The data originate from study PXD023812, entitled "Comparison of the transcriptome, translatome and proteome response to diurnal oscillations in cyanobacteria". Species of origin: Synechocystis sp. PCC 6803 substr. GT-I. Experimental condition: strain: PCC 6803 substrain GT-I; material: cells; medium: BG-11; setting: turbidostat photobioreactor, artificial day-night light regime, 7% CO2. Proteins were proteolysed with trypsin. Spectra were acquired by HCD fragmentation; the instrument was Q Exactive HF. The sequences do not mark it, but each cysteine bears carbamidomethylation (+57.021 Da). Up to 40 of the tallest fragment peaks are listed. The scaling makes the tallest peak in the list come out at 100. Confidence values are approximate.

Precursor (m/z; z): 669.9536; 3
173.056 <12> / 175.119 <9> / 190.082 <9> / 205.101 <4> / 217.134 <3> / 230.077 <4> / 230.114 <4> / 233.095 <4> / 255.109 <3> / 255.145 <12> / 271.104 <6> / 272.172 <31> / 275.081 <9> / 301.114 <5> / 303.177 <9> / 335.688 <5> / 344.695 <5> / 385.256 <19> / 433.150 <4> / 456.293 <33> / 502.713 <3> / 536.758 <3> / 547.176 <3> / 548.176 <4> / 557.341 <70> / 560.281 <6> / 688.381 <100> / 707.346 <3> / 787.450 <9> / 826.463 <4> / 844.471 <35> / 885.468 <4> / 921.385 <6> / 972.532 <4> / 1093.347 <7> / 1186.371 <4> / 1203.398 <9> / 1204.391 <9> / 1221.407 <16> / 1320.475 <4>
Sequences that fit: {"GGCSADNDSGDGAGVMTAIPR": "very strong"}
PTMs: only the fixed ones
Molecular formula: C77H126N26O33S2
Calculated mass: 2006.8422 Da
Precursor mass error: -1.6 ppm
Matched intensity: 86%
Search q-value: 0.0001
From protein: Ferredoxin-dependent glutamate synthase 2 (gltS, P55038)
Protein's organism: Synechocystis sp.
Precursor neutral mass: 2006.839 Da
Ions assigned:
  173.056 internal GD
  175.119 y1
  205.101 internal MT-CO
  230.077 internal DN
  233.095 internal MT
  255.145 y2-NH3
  272.172 y2
  275.081 b3
  301.114 internal ADN
  335.688 y6-H2O^2+
  344.695 y6^2+
  385.256 y3
  433.150 b5
  456.293 y4
  548.176 b6
  557.341 y5
  688.381 y6
  787.450 y7
  826.463 y8-H2O
  844.471 y8
  972.532 y10
  1093.347 b12
  1203.398 b14-H2O
  1204.391 b14-NH3
  1221.407 b14
  1320.475 b15